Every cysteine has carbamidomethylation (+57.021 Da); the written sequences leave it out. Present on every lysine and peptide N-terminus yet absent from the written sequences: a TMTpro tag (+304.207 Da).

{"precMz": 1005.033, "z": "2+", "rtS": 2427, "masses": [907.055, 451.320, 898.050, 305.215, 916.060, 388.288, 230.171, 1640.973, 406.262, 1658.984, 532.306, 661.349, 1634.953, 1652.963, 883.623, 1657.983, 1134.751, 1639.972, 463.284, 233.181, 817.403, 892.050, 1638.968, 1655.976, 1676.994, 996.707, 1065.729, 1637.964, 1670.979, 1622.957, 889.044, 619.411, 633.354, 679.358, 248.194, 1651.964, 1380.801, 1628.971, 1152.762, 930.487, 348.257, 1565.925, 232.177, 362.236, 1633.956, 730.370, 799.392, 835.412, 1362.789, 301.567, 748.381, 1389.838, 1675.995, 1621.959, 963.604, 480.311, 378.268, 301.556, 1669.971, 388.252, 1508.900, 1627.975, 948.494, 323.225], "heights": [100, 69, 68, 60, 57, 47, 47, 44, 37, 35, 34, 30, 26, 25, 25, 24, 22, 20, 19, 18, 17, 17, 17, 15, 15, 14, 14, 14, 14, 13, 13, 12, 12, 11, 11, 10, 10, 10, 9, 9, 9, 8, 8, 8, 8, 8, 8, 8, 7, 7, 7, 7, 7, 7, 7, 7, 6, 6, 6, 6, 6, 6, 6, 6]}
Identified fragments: 305.215 -> intact tag, 378.268 -> a1, 406.262 -> b1, 451.320 -> y1, 463.284 -> b2, 532.306 -> b3-H3PO4, 661.349 -> b4-H3PO4, 748.381 -> b5-H3PO4, 883.623 -> y2, 996.707 -> y3, 1065.729 -> y4-H3PO4, 1152.762 -> y5-H3PO4
Proposed peptide: TGS(+79.97)ESS(+79.97)LKK (0.60) or TGSES(+79.97)S(+79.97)LKK (0.35)
These differ only in where the modification sits.
Organism: Mus musculus

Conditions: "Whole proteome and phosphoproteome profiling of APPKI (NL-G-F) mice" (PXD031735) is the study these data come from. Sample source (organism): Mus musculus. The sample: material: brain. Digestion protease: trypsin. The fragmentation method was HCD, and the measurements were made on Q Exactive HF.